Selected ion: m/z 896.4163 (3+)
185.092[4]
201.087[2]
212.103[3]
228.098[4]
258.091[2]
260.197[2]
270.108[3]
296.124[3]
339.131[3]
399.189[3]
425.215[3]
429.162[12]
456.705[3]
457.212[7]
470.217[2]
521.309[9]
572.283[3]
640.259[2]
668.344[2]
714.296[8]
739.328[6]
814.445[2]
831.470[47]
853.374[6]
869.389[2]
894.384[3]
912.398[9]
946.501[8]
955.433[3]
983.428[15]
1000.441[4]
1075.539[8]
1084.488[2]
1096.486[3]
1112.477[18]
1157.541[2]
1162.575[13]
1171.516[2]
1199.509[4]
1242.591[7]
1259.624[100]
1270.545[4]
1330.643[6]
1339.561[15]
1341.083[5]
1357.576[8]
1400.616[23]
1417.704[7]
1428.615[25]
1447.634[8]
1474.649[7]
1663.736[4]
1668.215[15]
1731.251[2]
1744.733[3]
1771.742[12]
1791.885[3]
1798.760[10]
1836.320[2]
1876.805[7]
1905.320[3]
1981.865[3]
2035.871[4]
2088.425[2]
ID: AGDGRPC[+57.0215]PTAESASAPSEDPNVNFLK
Reliability: confident, 99%
Modifications: carbamidomethylation on C7
Calculated mass: 2686.2293 Da
Intensity explained: 74%
Bonds covered: 15 of 25
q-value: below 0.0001
Source protein: Sequestosome-1 (Sqstm1, O08623)
Residues: 210-235
Taxon: Rattus norvegicus
Measured neutral mass: 2686.227 Da
Ions assigned: internal-PS at 185.092, internal-AE at 201.087, internal-PN at 212.103, internal-PC[+57.0215] at 258.091, y2 at 260.197, internal-PTAE at 399.189, internal-PNVN at 425.215, internal-PSED at 429.162, b9^2+ at 456.705, b5 at 457.212, y4 at 521.309, internal-PNVNF at 572.283, internal-PSEDPN at 640.259, b7 at 714.296, y7-NH3 at 814.445, y7 at 831.470, b9-H2O at 894.384, b9 at 912.398, y8 at 946.501, b10 at 983.428, y9 at 1075.539, a11 at 1084.488, b11 at 1112.477, y10 at 1162.575, a12 at 1171.516, b12 at 1199.509, y11-NH3 at 1242.591, y11 at 1259.624, b13 at 1270.545, y12 at 1330.643, b14-H2O at 1339.561, b14 at 1357.576, a15 at 1400.616, y13 at 1417.704, b15 at 1428.615

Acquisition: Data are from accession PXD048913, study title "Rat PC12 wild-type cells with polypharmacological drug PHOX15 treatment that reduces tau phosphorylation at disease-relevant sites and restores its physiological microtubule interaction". The material is from Rattus norvegicus. Proteolysis was carried out with trypsin. These spectra were measured on Q Exactive.